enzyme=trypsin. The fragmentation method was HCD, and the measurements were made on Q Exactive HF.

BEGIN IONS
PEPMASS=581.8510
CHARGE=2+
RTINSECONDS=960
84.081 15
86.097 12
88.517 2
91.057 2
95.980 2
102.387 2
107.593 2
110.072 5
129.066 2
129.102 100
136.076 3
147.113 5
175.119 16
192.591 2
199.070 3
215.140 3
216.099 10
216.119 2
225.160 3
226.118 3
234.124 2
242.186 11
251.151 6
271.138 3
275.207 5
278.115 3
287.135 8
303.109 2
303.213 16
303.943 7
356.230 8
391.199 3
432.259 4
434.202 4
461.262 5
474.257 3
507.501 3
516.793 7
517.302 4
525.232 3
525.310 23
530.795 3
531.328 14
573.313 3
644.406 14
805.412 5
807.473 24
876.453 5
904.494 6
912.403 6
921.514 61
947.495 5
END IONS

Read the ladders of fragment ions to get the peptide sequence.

The neutral mass calculated from the precursor m/z 581.8510 and charge 2+ is 1161.687 Da.

In the y series, reading runs from the C-terminus and begins at water plus a proton (19.018):
y1 175.119: +156.101 = R
y2 303.213: +128.094 = K
y3 432.259: +129.046 = E
y4 531.328: +99.069 = V
y5 644.406: +113.078 = L/I
y6 807.473: +163.067 = Y
y7 921.514: +114.041 = N
From the last y ion to the whole peptide (MH+): 241.18 = a mass that would fit K + L/I

With a proton (1.007) as the starting point, the b ladder from the N-terminus reads:
b2 242.186: +241.179 = a mass that would fit K + L/I
b3 356.230: +114.044 = N

The steps fix [gap 241.179]NYLVEKR, where a mass stands for residues that they leave open. Mass does not tell L from I, so L stands for either.

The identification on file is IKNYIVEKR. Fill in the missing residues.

Gap 241.179 -> IK (241.179)
Total: 1161.687 Da calculated, 1161.687 Da from the precursor.

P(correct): 0.99
Fragment matches: 921.514 = y7, 807.473 = y6, 525.310 = y8++, 303.213 = y2, 175.119 = y1, 84.081 = imm. K-NH3, 644.406 = y5, 531.328 = y4, 86.097 = imm. L/I, 242.186 = b2, 356.230 = b3, 516.793 = y8-NH3++, 904.494 = y7-NH3, 461.262 = y7++, 432.259 = y3, 225.160 = b2-NH3, 136.076 = imm. Y, 278.115 = internal NY, 391.199 = internal NYI